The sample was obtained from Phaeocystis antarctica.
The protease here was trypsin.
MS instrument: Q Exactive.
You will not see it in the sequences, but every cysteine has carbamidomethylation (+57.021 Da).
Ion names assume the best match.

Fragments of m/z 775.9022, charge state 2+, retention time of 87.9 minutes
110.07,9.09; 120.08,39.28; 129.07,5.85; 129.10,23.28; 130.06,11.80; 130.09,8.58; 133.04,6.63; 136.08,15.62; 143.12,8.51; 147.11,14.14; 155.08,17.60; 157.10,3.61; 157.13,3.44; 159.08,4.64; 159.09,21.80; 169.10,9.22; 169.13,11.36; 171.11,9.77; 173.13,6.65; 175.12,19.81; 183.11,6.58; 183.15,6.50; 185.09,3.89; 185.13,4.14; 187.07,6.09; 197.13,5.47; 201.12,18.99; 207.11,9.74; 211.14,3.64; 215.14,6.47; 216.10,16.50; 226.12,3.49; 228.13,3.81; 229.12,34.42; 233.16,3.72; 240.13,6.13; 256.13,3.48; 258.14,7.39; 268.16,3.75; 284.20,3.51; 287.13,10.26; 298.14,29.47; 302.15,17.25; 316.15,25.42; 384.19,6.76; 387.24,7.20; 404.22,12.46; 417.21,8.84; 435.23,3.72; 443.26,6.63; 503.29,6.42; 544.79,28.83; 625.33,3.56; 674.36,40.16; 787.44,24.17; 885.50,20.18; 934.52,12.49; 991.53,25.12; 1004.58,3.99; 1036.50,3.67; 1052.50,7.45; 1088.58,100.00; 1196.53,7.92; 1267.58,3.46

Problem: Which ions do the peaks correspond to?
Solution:
  175.12 y_1
  404.22 y_4
  503.29 y_5
  674.36 y_7
  787.44 y_8
  991.53 y_10
  1088.58 y_11
  544.79 y_11++
  229.12 b_2
  316.15 b_3
  298.14 b_3-H2O
  201.12 a_2
  129.07 AG internal
  143.12 LG-CO internal
  155.08 PG internal
  171.11 LG internal
  302.15 FPG internal
  120.08 immonium F

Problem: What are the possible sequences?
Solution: LDSFPGFLGNVTAGR, probability 99%

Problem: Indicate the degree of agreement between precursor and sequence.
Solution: m/z (calc) = 775.9017; error = +0.6 ppm.